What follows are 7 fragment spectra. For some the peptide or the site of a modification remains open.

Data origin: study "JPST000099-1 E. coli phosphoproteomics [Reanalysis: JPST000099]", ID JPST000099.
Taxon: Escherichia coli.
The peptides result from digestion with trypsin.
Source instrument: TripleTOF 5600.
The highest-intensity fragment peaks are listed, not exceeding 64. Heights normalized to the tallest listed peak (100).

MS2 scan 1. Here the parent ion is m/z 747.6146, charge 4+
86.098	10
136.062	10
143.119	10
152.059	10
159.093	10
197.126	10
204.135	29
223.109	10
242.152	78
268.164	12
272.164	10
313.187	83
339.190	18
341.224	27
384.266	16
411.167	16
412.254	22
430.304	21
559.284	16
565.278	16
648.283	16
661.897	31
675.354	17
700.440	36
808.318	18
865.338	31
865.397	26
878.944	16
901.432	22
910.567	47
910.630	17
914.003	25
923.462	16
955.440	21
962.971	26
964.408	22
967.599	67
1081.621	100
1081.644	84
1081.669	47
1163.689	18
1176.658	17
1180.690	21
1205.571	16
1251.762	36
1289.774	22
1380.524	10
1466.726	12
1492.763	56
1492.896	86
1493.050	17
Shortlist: {"GGRT(+79.97)C(+57.02)HAAIIARELGIPAVVGC(+57.02)GDATER": "60%"}
Fragment annotation:
86.098	10	immonium L/I
136.062	10	unassigned
143.119	10	unassigned
152.059	10	unassigned
159.093	10	unassigned
197.126	10	unassigned
204.135	29	unassigned
223.109	10	unassigned
242.152	78	unassigned
268.164	12	unassigned
272.164	10	unassigned
313.187	83	unassigned
339.190	18	unassigned
341.224	27	unassigned
384.266	16	unassigned
411.167	16	unassigned
412.254	22	unassigned
430.304	21	unassigned
559.284	16	unassigned
565.278	16	unassigned
648.283	16	y6
661.897	31	unassigned
675.354	17	unassigned
700.440	36	unassigned
808.318	18	y7
865.338	31	y8
865.397	26	unassigned
878.944	16	unassigned
901.432	22	unassigned
910.567	47	unassigned
910.630	17	unassigned
914.003	25	unassigned
923.462	16	unassigned
955.440	21	unassigned
962.971	26	b18^2+
964.408	22	y9
967.599	67	unassigned
1081.621	100	unassigned
1081.644	84	unassigned
1081.669	47	unassigned
1163.689	18	unassigned
1176.658	17	unassigned
1180.690	21	unassigned
1205.571	16	unassigned
1251.762	36	unassigned
1289.774	22	unassigned
1380.524	10	unassigned
1466.726	12	unassigned
1492.763	56	unassigned
1492.896	86	unassigned
1493.050	17	unassigned

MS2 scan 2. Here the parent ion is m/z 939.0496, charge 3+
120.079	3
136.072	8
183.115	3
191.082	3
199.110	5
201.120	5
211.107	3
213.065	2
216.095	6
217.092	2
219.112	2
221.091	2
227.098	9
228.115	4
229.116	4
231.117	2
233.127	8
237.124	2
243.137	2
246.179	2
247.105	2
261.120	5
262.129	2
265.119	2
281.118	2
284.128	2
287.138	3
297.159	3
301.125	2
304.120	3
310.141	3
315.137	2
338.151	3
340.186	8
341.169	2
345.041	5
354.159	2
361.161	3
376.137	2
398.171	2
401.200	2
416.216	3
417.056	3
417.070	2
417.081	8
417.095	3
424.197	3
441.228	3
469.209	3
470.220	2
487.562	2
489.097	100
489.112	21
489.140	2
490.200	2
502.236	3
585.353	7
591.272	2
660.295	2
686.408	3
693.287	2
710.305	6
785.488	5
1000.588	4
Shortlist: {"LADNDSDGSPM(+15.99)DSDGEELSSSISEWR": "60%"}
Fragment annotation:
120.079	3	unassigned
136.072	8	unassigned
183.115	3	unassigned
191.082	3	unassigned
199.110	5	unassigned
201.120	5	unassigned
211.107	3	unassigned
213.065	2	unassigned
216.095	6	unassigned
217.092	2	unassigned
219.112	2	unassigned
221.091	2	unassigned
227.098	9	unassigned
228.115	4	unassigned
229.116	4	unassigned
231.117	2	unassigned
233.127	8	unassigned
237.124	2	unassigned
243.137	2	unassigned
246.179	2	unassigned
247.105	2	unassigned
261.120	5	unassigned
262.129	2	unassigned
265.119	2	unassigned
281.118	2	unassigned
284.128	2	unassigned
287.138	3	unassigned
297.159	3	unassigned
301.125	2	unassigned
304.120	3	unassigned
310.141	3	unassigned
315.137	2	unassigned
338.151	3	unassigned
340.186	8	unassigned
341.169	2	unassigned
345.041	5	unassigned
354.159	2	unassigned
361.161	3	unassigned
376.137	2	unassigned
398.171	2	unassigned
401.200	2	unassigned
416.216	3	unassigned
417.056	3	unassigned
417.070	2	unassigned
417.081	8	unassigned
417.095	3	unassigned
424.197	3	y7-NH3^2+
441.228	3	unassigned
469.209	3	unassigned
470.220	2	unassigned
487.562	2	unassigned
489.097	100	unassigned
489.112	21	unassigned
489.140	2	unassigned
490.200	2	unassigned
502.236	3	unassigned
585.353	7	unassigned
591.272	2	unassigned
660.295	2	unassigned
686.408	3	unassigned
693.287	2	unassigned
710.305	6	unassigned
785.488	5	unassigned
1000.588	4	unassigned

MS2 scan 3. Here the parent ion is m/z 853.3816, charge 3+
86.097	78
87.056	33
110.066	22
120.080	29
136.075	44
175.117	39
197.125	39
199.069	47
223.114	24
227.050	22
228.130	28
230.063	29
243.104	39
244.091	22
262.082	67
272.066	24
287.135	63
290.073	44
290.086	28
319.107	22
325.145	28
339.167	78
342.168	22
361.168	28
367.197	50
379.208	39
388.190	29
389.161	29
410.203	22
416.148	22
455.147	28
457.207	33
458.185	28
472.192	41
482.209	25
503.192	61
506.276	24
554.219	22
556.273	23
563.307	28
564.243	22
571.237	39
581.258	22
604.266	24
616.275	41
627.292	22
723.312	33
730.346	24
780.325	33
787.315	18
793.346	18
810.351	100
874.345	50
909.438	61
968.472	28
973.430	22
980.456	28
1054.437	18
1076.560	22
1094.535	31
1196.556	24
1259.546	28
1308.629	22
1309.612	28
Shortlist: {"C(+57.02)EVNINDQNVITNAVSC(+57.02)GTM(+15.99)FR": "90%"}
Molecular formula: C103H168N32O38S3
Precursor mass error: -5.1 ppm
Explained intensity: 39%
Protein: Hydrogenase-1 large chain (hyaB, P0ACD8)
Protein's organism: Escherichia coli
Fragment annotation:
86.097	78	immonium L/I
87.056	33	immonium N
110.066	22	unassigned
120.080	29	immonium F
136.075	44	unassigned
175.117	39	y1
197.125	39	unassigned
199.069	47	unassigned
223.114	24	unassigned
227.050	22	unassigned
228.130	28	unassigned
230.063	29	unassigned
243.104	39	unassigned
244.091	22	unassigned
262.082	67	a2
272.066	24	b2-H2O
287.135	63	int TNA
290.073	44	unassigned
290.086	28	b2
319.107	22	int C(+57.02)GT
325.145	28	unassigned
339.167	78	unassigned
342.168	22	unassigned
361.168	28	unassigned
367.197	50	unassigned
379.208	39	unassigned
388.190	29	unassigned
389.161	29	unassigned
410.203	22	unassigned
416.148	22	unassigned
455.147	28	unassigned
457.207	33	int NIND
458.185	28	unassigned
472.192	41	unassigned
482.209	25	unassigned
503.192	61	b4
506.276	24	unassigned
554.219	22	unassigned
556.273	23	unassigned
563.307	28	unassigned
564.243	22	unassigned
571.237	39	y10-NH3^2+
581.258	22	unassigned
604.266	24	unassigned
616.275	41	b5
627.292	22	y5
723.312	33	unassigned
730.346	24	unassigned
780.325	33	unassigned
787.315	18	y6
793.346	18	unassigned
810.351	100	y7-CH4SO
874.345	50	y7
909.438	61	unassigned
968.472	28	unassigned
973.430	22	y8
980.456	28	y9-CH4SO
1054.437	18	unassigned
1076.560	22	unassigned
1094.535	31	unassigned
1196.556	24	unassigned
1259.546	28	y11
1308.629	22	y12-CH4SO
1309.612	28	unassigned

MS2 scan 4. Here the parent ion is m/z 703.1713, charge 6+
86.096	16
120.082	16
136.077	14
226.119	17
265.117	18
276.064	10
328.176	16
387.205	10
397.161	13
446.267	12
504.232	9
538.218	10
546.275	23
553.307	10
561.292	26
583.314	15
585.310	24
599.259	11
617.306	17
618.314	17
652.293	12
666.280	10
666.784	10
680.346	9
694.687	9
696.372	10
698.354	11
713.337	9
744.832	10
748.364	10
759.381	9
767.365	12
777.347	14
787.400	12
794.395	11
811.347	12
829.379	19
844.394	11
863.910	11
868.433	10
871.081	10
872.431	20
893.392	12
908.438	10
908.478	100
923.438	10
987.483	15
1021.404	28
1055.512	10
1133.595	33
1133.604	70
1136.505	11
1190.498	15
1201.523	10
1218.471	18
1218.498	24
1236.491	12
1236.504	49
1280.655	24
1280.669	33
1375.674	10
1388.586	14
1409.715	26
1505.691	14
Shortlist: {"RM(+15.99)IEAC(+57.02)DENTIGVVPTFGVTYTGNYEFPQPLHDALDK": "90%"}
Molecular formula: C186H281N47O61S2
Precursor mass error: +1.6 ppm
Explained intensity: 52%
Fragment annotation:
86.096	16	immonium L/I
120.082	16	immonium F
136.077	14	immonium Y
226.119	17	int PQ
265.117	18	unassigned
276.064	10	int C(+57.02)D
328.176	16	unassigned
387.205	10	unassigned
397.161	13	unassigned
446.267	12	y4
504.232	9	unassigned
538.218	10	unassigned
546.275	23	b4
553.307	10	unassigned
561.292	26	y5
583.314	15	unassigned
585.310	24	unassigned
599.259	11	unassigned
617.306	17	b5
618.314	17	unassigned
652.293	12	unassigned
666.280	10	b11-H2O^2+
666.784	10	b11-NH3^2+
680.346	9	y6-H2O
694.687	9	unassigned
696.372	10	unassigned
698.354	11	y6
713.337	9	unassigned
744.832	10	b13-NH3^2+
748.364	10	unassigned
759.381	9	unassigned
767.365	12	unassigned
777.347	14	b6
787.400	12	unassigned
794.395	11	y7-NH3
811.347	12	unassigned
829.379	19	unassigned
844.394	11	unassigned
863.910	11	y15-NH3^2+
868.433	10	unassigned
871.081	10	unassigned
872.431	20	y15^2+
893.392	12	unassigned
908.438	10	unassigned
908.478	100	y8
923.438	10	unassigned
987.483	15	unassigned
1021.404	28	b8
1055.512	10	unassigned
1133.595	33	y10
1133.604	70	unassigned
1136.505	11	unassigned
1190.498	15	unassigned
1201.523	10	unassigned
1218.471	18	unassigned
1218.498	24	b10-H2O
1236.491	12	unassigned
1236.504	49	b10
1280.655	24	unassigned
1280.669	33	y11
1375.674	10	unassigned
1388.586	14	b12-H2O
1409.715	26	y12
1505.691	14	b13

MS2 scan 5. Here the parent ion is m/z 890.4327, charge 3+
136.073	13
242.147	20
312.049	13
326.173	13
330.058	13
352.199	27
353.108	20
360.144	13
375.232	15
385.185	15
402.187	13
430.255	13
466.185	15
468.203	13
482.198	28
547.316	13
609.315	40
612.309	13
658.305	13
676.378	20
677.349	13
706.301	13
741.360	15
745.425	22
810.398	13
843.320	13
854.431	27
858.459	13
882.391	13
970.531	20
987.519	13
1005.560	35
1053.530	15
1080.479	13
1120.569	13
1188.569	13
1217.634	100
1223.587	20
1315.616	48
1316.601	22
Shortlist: {"IQQQQDIDNGTLPDFIS(+79.97)ETASIR": "90%"}
Molecular formula: C110H178N31O44P
Precursor mass error: +14.3 ppm
Explained intensity: 45%
Protein: Malate synthase A (aceB, P08997)
Protein's organism: Escherichia coli
Fragment annotation:
136.073	13	unassigned
242.147	20	b2
312.049	13	unassigned
326.173	13	unassigned
330.058	13	unassigned
352.199	27	b3-H2O
353.108	20	unassigned
360.144	13	unassigned
375.232	15	y3
385.185	15	unassigned
402.187	13	unassigned
430.255	13	unassigned
466.185	15	unassigned
468.203	13	unassigned
482.198	28	unassigned
547.316	13	y5
609.315	40	y11-H3PO4^2+
612.309	13	unassigned
658.305	13	y11^2+
676.378	20	unassigned
677.349	13	unassigned
706.301	13	unassigned
741.360	15	b6
745.425	22	unassigned
810.398	13	unassigned
843.320	13	unassigned
854.431	27	b7
858.459	13	y8-H3PO4
882.391	13	unassigned
970.531	20	unassigned
987.519	13	unassigned
1005.560	35	unassigned
1053.530	15	unassigned
1080.479	13	unassigned
1120.569	13	y10-H3PO4
1188.569	13	unassigned
1217.634	100	y11-H3PO4
1223.587	20	b11-H2O
1315.616	48	y11
1316.601	22	unassigned

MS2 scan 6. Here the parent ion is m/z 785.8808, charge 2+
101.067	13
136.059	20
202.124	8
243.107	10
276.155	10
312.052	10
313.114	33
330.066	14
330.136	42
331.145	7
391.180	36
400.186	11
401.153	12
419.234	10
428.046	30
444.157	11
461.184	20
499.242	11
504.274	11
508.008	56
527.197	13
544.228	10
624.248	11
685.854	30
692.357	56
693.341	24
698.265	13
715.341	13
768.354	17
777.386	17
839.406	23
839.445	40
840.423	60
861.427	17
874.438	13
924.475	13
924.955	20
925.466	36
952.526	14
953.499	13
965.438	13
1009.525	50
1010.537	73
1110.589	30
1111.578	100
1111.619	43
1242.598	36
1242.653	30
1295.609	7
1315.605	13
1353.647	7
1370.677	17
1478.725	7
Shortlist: {"SNQMTGLFSTIDEK": "99%"}
Molecular formula: C66H107N17O25S
Precursor mass error: +8.0 ppm
Explained intensity: 28%
Fragment annotation:
101.067	13	unassigned
136.059	20	unassigned
202.124	8	unassigned
243.107	10	unassigned
276.155	10	y2
312.052	10	unassigned
313.114	33	b3-NH3
330.066	14	unassigned
330.136	42	b3
331.145	7	unassigned
391.180	36	y3
400.186	11	unassigned
401.153	12	unassigned
419.234	10	int TGLF
428.046	30	unassigned
444.157	11	b4-NH3
461.184	20	b4
499.242	11	unassigned
504.274	11	y4
508.008	56	unassigned
527.197	13	unassigned
544.228	10	b5-H2O
624.248	11	unassigned
685.854	30	unassigned
692.357	56	y6
693.341	24	unassigned
698.265	13	unassigned
715.341	13	unassigned
768.354	17	unassigned
777.386	17	unassigned
839.406	23	y7
839.445	40	unassigned
840.423	60	unassigned
861.427	17	unassigned
874.438	13	unassigned
924.475	13	unassigned
924.955	20	unassigned
925.466	36	unassigned
952.526	14	unassigned
953.499	13	unassigned
965.438	13	unassigned
1009.525	50	y9
1010.537	73	unassigned
1110.589	30	y10
1111.578	100	unassigned
1111.619	43	unassigned
1242.598	36	unassigned
1242.653	30	unassigned
1295.609	7	b12
1315.605	13	unassigned
1353.647	7	unassigned
1370.677	17	unassigned
1478.725	7	unassigned

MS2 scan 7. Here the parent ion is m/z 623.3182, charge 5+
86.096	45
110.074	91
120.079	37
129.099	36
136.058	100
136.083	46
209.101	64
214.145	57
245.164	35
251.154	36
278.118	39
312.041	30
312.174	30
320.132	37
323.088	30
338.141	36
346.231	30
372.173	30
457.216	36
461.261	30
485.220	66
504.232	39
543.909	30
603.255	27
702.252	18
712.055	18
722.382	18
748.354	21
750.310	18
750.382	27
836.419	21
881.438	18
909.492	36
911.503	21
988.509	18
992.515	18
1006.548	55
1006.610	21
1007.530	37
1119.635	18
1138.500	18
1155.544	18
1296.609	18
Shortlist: {"HAEFLAQDDGVIHLLHVLPGSASLS(+79.97)LHR": "35%", "HAEFLAQDDGVIHLLHVLPGS(+79.97)ASLSLHR": "30%", "HAEFLAQDDGVIHLLHVLPGSAS(+79.97)LSLHR": "20%"}
Localization is not certain.
Protein: Universal stress protein G (uspG, Q8XBT3)
Protein's organism: Escherichia coli
Fragment annotation (best match):
86.096	45	immonium L/I
110.074	91	unassigned
120.079	37	immonium F
129.099	36	unassigned
136.058	100	unassigned
136.083	46	unassigned
209.101	64	b2
214.145	57	unassigned
245.164	35	unassigned
251.154	36	unassigned
278.118	39	unassigned
312.041	30	unassigned
312.174	30	y2
320.132	37	b3-H2O
323.088	30	unassigned
338.141	36	b3
346.231	30	unassigned
372.173	30	unassigned
457.216	36	unassigned
461.261	30	unassigned
485.220	66	unassigned
504.232	39	y9^2+
543.909	30	unassigned
603.255	27	unassigned
702.252	18	unassigned
712.055	18	unassigned
722.382	18	unassigned
748.354	21	unassigned
750.310	18	unassigned
750.382	27	unassigned
836.419	21	unassigned
881.438	18	unassigned
909.492	36	y9-H3PO4
911.503	21	unassigned
988.509	18	unassigned
992.515	18	unassigned
1006.548	55	unassigned
1006.610	21	unassigned
1007.530	37	unassigned
1119.635	18	unassigned
1138.500	18	unassigned
1155.544	18	unassigned
1296.609	18	b12